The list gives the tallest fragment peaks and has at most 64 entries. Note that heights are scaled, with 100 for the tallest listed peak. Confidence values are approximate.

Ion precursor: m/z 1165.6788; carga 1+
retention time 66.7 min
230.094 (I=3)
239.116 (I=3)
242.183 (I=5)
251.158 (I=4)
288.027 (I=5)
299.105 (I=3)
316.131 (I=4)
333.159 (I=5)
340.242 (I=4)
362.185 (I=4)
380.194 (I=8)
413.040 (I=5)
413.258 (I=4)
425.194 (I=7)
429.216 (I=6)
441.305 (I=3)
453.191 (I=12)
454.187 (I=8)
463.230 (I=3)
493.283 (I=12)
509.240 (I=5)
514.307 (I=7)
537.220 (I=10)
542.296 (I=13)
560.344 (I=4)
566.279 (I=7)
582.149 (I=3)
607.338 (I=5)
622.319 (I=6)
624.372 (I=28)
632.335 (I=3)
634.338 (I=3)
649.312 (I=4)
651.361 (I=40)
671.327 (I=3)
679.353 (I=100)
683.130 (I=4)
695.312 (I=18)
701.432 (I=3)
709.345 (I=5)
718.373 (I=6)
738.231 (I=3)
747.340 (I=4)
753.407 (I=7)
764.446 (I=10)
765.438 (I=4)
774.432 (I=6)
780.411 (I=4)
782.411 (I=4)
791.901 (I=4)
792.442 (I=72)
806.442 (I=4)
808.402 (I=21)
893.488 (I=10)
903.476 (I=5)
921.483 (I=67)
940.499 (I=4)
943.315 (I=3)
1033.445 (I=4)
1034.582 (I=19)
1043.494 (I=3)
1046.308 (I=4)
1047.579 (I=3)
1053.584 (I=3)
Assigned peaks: 624.372 [y5], 753.407 [y6 +E], 413.258 [b3 +ILW], 542.296 [b4 +E], 679.353 [b5 +H], 792.442 [b6 +L], 921.483 [b7 +E], 1034.582 [b8 +I], 774.432 [b6-H2O], 903.476 [b7-H2O], 514.307 [a4], 651.361 [a5], 764.446 [a6], 893.488 [a7], 316.131 [int(WE)], 362.185 [int(EHL-H2O)], 380.194 [int(EHL)], 429.216 [int(LWE)], 453.191 [int(WEH)], 493.283 [int(HLEI)], 509.240 [int(EHLE)], 566.279 [int(LWEH)], 454.187 [int(WEH) isotope], 765.438 [a6 isotope]
Assignment: ILWEHLEIL
Chance of being right: 0.99
Not ruled out: none
Molecular formula: C57H88N12O14
Calculated mass: 1164.6543 Da
Precursor error: +14.8 ppm
Intensity explained: 70%
Bond coverage: 6 of 8
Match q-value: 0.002
Neutral mass: 1164.672 Da
Order taken from the database: I1-W3

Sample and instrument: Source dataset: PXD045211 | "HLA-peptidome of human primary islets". The sample under study is from Homo sapiens. The sample: material: pancreatic islets; clinical group: non-diabetic donor; treatment: none (untreated); extract: HLA class I-bound peptides (W6/32 immunoprecipitation). Prep note: protease digestion skipped. The mass spectrometer was timsTOF SCP.